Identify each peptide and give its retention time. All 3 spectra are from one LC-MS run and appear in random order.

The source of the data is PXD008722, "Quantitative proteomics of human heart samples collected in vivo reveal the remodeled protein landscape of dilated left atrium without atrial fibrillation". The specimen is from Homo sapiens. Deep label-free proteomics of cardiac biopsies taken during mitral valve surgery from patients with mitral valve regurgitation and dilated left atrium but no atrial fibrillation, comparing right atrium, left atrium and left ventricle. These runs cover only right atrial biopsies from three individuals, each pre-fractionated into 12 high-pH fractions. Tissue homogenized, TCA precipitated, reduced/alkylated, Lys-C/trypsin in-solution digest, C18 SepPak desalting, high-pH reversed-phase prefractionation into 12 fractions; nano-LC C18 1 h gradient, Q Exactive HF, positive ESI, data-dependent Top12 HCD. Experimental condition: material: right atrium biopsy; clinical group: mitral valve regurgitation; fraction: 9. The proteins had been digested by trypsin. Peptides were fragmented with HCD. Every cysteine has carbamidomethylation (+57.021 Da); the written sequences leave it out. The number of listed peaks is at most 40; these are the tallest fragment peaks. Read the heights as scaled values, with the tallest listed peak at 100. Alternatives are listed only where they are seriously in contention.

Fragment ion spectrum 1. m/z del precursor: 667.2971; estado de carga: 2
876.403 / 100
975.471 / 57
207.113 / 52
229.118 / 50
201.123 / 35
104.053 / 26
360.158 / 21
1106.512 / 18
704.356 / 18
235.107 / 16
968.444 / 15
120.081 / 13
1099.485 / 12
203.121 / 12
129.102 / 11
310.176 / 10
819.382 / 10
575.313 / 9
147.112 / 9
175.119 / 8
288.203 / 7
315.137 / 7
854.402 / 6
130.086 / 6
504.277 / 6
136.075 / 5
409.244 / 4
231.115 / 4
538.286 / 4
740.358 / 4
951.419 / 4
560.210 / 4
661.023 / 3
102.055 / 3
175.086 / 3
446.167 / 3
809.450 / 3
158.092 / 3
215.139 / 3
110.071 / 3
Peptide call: SFMNNW(ox)EVYK
ID confidence: 90%
Peak assignments:
mz,ion
102.055,imm. E
104.053,imm. M
120.081,imm. F
129.102,y1-H2O
130.086,y1-NH3
136.075,imm. Y
147.112,y1
207.113,a2
235.107,b2
310.176,y2
409.244,y3
446.167,NW(ox)E internal
538.286,y4
560.210,NNW(ox)E internal
740.358,y5
854.402,y6
951.419,y7-NH3
968.444,y7
1099.485,y8
Retention time: 39.3 min

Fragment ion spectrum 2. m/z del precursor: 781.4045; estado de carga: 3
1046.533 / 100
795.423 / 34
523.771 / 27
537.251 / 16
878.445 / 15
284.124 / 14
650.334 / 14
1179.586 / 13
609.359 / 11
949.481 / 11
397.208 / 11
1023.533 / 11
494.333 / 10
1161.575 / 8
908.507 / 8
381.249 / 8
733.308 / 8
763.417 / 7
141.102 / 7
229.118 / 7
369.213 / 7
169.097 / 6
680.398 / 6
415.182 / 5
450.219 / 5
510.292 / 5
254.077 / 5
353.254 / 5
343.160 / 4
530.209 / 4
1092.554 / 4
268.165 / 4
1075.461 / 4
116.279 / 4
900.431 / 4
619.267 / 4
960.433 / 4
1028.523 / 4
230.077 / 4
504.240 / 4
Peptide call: PLGILDADLDSSVPADIISSTDK
ID confidence: 99%
Peak assignments:
mz,ion
141.102,PA-CO internal
169.097,PA internal
229.118,LD internal
268.165,b3
284.124,PAD internal
353.254,a4
381.249,b4
397.208,PADI internal
415.182,LDAD internal
450.219,y4
494.333,b5
510.292,PADII internal
523.771,y10(2+)
537.251,y5
609.359,b6
650.334,y6
680.398,b7
763.417,y7
795.423,b8
878.445,y8
908.507,b9
949.481,y9
1023.533,b10
1028.523,y10-H2O
1046.533,y10
1092.554,b11-H2O
1179.586,b12-H2O
Retention time: 56.0 min

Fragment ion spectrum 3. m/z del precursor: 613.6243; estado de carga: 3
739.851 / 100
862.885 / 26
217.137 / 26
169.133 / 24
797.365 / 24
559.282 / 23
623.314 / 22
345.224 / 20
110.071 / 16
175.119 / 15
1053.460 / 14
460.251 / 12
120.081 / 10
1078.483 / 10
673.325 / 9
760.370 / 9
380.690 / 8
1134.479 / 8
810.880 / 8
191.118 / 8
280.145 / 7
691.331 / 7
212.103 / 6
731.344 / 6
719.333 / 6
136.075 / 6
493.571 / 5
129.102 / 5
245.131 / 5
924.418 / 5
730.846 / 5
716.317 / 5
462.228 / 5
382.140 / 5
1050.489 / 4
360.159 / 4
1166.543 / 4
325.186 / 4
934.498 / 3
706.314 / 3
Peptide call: AFTGREFDELNPSAQ(deam)R
ID confidence: 95%
Peak assignments:
mz,ion
120.081,imm. F
175.119,y1
191.118,a2
280.145,y5(2+)
325.186,LNP internal
462.228,y4
559.282,y5
673.325,y6
810.880,y14(2+)
924.418,b8
1053.460,b9
1166.543,b10
Retention time: 36.4 min